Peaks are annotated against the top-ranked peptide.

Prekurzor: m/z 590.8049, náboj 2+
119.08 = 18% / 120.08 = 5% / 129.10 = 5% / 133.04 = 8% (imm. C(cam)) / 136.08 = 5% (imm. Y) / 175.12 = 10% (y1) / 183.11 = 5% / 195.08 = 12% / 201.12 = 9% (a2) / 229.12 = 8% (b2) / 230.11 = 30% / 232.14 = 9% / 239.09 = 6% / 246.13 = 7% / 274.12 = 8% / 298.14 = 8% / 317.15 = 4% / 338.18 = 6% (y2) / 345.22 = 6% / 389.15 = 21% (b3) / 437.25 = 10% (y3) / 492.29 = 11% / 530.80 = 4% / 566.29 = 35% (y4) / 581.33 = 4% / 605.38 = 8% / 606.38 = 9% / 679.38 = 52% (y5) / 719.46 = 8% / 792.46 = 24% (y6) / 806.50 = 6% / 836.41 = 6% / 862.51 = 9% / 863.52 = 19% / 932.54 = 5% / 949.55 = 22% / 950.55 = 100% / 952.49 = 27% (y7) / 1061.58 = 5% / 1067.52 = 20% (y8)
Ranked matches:
1) LDC(cam)LIEVYR (0.99)
Modifications: carbamidomethylation on C3; Monoisotopic mass: 1179.5958 Da; Intensity explained: 41%; Bonds covered: 8 of 8; Observed mass: 1179.595 Da; Order not shown by the fragments: none

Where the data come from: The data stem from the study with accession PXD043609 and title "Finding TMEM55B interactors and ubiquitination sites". In terms of species, the sample is from Homo sapiens. The sample: strain: U2OS; material: cells; genotype: overexpression of TMEM55B-GFP; extract: GFP immunoprecipitation, gel bands. For digestion, trypsin was used. Instrument: Orbitrap Fusion Lumos, HCD.